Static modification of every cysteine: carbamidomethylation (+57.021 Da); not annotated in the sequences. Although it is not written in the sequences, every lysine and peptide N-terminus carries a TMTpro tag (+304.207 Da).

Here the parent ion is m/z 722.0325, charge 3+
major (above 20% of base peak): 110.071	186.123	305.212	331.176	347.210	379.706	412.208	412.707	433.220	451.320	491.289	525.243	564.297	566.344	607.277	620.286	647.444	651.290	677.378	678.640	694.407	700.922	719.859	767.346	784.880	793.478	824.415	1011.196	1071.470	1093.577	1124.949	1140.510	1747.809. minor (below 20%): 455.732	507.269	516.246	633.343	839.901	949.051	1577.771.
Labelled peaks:
y(3)	694.407
b(3)	564.297
y(1)	451.320
y(2)	566.344
b(5)	824.415
y(4)	793.478
b(7)	1071.470
y(3)-NH3	677.378
b(8)-H2O	1140.510
intact tag	305.212
b(2)	507.269
Putative IDs:
#1 DSGPYSCSVNVQDK - firm
Mods: only the fixed ones; Theoretical neutral mass: 2163.0763 Da; Cleavages seen: 8 of 13; Protein: Endothelial cell-selective adhesion molecule (ESAM, Q96AP7); Taxon: Homo sapiens; Measured neutral mass: 2163.076 Da

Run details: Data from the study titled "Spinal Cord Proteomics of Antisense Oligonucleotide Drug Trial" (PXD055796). This one is from Homo sapiens. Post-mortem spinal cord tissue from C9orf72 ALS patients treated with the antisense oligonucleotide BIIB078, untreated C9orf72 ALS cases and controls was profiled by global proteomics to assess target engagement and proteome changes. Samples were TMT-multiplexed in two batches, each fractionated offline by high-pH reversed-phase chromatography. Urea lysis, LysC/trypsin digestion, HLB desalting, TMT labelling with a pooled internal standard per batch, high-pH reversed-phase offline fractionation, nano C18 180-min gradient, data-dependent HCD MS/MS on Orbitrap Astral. Experimental condition: run type: fraction series; material: spinal cord tissue; extract: high-pH reversed-phase peptide fraction; fraction: 62. The peptides come from proteins digested with trypsin. Spectra from Orbitrap Astral, fragmentation method HCD.